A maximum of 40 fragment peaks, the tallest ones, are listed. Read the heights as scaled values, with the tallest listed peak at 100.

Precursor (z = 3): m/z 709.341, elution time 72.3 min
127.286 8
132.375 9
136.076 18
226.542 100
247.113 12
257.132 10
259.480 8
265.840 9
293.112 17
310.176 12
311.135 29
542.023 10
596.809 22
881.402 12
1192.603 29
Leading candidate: EAQAEYELPTLHFGTEYK (60%)
Precursor neutral mass: 2125.001 Da
Assignments:
imm Y	136.08
y2	310.18
b3-18	311.14
y10^2+	596.81
y7	881.40
y10	1192.60

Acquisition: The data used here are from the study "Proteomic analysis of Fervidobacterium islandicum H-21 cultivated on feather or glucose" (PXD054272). Organism of origin: Fervidobacterium islandicum. Recorded for this sample: strain: H-21; genome: CP126499. Enzyme: trypsin. Which instrument? Orbitrap Exploris 480.